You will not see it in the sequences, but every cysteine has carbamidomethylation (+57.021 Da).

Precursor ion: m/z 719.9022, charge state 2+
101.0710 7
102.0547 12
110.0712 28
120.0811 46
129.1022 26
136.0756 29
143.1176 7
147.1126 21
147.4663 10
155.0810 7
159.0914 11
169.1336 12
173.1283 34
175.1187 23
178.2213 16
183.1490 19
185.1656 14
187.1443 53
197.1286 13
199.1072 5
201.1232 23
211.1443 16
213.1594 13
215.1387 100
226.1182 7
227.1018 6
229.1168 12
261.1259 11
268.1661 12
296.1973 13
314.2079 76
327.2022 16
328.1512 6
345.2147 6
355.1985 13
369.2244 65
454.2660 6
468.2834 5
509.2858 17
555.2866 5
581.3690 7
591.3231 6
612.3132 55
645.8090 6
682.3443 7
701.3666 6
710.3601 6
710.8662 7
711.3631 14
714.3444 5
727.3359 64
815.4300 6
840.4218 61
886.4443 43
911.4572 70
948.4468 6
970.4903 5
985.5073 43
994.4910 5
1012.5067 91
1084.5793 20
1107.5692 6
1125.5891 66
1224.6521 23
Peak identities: y1 (175.12), y3 (369.22), y5 (555.29), y6 (612.31), y7 (727.34), y8 (840.42), y9 (911.46), y10 (1012.51), y11 (1125.59), y12 (1224.65), b2 (215.14), b3 (314.21), y10-H2O (994.49), y11-H2O (1107.57), b2-H2O (197.13), b3-H2O (296.20), b6-H2O (581.37), a2 (187.14), LV-CO internal (185.17), EP-CO internal (199.11), LD-CO internal (201.12), LV internal (213.16), EP internal (227.10), LD internal (229.12), imm E (102.05)
Proposed sequence: TLVLTALDGGEPPR, confident, 99%
Calculated mass: 1437.7827 Da
Error: +4.9 ppm
Explained intensity: 61%
Cleavages seen: 10 of 13
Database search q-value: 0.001
Neutral mass: 1437.790 Da
Peptide ends: one end was not made by the enzyme

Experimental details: Sample conditions: run type: standard; material: synthetic tryptic peptide pool. MS instrument: Orbitrap Fusion ETD | fragmentation: HCD. Sample: chemically synthesised peptides.